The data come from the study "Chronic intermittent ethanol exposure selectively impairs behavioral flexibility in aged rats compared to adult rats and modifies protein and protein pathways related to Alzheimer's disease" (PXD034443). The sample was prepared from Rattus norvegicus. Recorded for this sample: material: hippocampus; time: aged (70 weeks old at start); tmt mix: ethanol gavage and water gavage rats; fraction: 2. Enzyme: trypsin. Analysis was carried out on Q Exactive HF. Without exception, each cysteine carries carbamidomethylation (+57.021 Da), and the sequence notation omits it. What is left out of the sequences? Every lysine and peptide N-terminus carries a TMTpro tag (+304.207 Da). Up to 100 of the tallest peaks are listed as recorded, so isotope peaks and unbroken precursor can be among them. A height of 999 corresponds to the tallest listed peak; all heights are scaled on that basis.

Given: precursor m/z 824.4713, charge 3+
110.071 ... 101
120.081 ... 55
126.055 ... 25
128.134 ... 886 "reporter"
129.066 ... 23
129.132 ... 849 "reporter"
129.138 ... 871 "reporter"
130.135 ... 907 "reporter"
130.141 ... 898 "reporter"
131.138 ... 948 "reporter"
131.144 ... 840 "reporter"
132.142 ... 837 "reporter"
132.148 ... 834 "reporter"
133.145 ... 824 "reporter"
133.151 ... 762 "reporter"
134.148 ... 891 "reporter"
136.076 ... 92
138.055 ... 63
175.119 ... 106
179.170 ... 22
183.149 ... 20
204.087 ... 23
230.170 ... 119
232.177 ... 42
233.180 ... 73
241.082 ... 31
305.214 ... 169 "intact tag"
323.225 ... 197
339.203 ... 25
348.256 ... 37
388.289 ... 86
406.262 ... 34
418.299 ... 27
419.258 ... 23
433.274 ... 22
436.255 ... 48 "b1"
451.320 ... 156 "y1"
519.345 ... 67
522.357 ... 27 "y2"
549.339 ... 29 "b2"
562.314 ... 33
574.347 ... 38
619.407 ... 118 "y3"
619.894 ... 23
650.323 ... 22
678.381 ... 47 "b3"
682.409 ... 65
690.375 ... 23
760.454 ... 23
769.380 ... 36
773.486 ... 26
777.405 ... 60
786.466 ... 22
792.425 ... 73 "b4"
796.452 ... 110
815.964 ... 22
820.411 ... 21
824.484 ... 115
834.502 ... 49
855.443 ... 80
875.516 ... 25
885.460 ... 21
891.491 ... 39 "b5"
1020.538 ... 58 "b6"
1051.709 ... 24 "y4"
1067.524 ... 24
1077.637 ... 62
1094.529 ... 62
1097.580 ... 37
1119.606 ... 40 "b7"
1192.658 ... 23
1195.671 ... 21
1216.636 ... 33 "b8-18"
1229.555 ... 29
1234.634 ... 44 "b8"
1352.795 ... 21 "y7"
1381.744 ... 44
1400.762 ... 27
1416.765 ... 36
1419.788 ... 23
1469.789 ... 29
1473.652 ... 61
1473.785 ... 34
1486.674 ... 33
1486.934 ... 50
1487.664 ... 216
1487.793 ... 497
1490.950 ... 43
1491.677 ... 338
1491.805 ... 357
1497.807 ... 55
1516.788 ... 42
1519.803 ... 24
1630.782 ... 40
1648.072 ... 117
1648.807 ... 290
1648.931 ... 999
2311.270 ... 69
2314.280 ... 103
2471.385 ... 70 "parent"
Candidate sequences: {"MLENVEVN[Deamidated]GEKPAK": 0.90}
Molecular formula: C90[13C]21H186N20[15N]6O33S | Mass error: -0.1 ppm | Backbone bonds with an ion: 12 of 13 | Order taken from the database: G9-E10